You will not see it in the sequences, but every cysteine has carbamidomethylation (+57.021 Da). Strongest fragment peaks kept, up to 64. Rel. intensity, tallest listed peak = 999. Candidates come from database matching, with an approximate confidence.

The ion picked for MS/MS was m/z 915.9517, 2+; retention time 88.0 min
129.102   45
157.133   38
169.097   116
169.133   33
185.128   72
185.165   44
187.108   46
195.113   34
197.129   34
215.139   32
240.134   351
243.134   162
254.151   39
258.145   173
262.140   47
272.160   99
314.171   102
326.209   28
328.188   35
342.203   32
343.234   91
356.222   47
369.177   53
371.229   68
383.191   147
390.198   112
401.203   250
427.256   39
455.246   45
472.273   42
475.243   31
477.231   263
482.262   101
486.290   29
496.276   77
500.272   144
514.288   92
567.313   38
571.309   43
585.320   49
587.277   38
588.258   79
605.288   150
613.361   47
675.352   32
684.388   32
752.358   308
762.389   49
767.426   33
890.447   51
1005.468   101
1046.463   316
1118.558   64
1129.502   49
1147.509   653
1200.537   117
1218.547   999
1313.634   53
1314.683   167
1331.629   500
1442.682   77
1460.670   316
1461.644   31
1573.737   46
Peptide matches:
  VSALEIATMYFQSGADK: 0.99
Modifications: none | Elemental formula: C81H127N19O27S | Monoisotopic mass: 1829.8870 Da | Error: +1.0 ppm | Bonds covered: 12 of 16 | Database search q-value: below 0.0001 | Species: Sordaria macrospora | Measured neutral mass: 1829.889 Da
Fragment ions:
- 129.10: y1-H2O
- 157.13: internal-AL-CO
- 169.10: b2-H2O
- 185.13: internal-AL
- 187.11: b2
- 215.14: internal-LE-CO
- 240.13: b3-H2O
- 243.13: internal-LE
- 254.15: internal-SAL-H2O
- 258.15: b3
- 262.14: y2
- 272.16: internal-SAL
- 314.17: internal-ALE
- 343.23: a4
- 371.23: b4
- 390.20: y4
- 401.20: internal-SALE
- 427.26: internal-ALEI
- 472.27: a5
- 477.23: y5
- 482.26: b5-H2O
- 500.27: b5
- 587.28: y6-H2O
- 588.26: y6-NH3
- 605.29: y6
- 613.36: b6
- 684.39: b7
- 752.36: y7
- 767.43: b8-H2O
- 1046.46: y9
- 1129.50: y10-H2O
- 1147.51: y10
- 1200.54: y11-H2O
- 1218.55: y11
- 1331.63: y12
- 1460.67: y13
Probably co-isolated: VLDMQDGSIVAMTETGDVKQNLPVIDQSSLWNR [z=4] - b3 328.19, y3 475.24, y5 675.35, y6 762.39, y7 890.45, y9 1118.56, y11 1314.68

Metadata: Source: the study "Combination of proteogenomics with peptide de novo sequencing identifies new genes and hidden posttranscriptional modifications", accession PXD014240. The sample was prepared from Sordaria macrospora. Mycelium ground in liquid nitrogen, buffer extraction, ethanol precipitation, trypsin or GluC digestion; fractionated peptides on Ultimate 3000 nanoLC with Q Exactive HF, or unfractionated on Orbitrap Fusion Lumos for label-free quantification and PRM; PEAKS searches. Recorded for this sample: strain: R19027 (wild type); genotype: wild type; genome: PRJNA391581; material: mycelium; time: 7 days; medium: BMM liquid medium; method: trypsin digestion, pH 8. The peptides result from digestion with trypsin.